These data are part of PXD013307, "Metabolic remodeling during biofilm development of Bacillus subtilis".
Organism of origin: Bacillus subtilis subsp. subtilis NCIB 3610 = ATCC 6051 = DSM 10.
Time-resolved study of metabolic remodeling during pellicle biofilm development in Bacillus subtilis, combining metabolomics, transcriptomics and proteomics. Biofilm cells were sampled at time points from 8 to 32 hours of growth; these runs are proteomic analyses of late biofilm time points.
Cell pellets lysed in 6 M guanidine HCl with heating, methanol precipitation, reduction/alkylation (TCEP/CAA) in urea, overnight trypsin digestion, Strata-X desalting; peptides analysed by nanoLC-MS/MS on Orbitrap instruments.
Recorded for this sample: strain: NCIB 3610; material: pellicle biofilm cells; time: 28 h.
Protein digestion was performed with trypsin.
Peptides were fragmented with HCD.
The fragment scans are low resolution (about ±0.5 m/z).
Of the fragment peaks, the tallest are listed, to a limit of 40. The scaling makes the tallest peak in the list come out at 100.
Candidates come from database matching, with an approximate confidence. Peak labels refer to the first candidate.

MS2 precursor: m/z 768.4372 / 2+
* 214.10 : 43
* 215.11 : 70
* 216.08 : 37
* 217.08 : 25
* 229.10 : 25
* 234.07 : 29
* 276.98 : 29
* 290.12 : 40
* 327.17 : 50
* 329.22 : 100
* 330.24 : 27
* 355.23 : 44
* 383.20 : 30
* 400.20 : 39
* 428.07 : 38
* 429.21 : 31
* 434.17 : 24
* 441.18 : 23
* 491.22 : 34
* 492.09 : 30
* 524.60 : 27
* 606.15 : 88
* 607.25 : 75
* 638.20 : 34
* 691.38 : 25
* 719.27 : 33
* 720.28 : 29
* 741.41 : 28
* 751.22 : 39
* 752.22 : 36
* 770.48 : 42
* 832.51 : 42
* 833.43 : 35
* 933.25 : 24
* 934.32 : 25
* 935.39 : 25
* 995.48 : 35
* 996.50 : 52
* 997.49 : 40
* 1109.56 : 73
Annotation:
234.07,y2
434.17,y4
491.22,y5
606.15,y6
719.27,y7
832.51,y8
995.48,y9
215.11,b2
329.22,b3
428.07,b4
Peptide candidates:
1. TLNVLYLIN(deam)GSISK [95%]
Calculated monoisotopic mass: 1534.8607 Da; Precursor mass error: -0.5 ppm; Matched intensity: 31%; Cleavages seen: 10 of 13; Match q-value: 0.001; Source protein: Actin-like segregation protein (alfA, S5DTP8); Position in protein: 173-186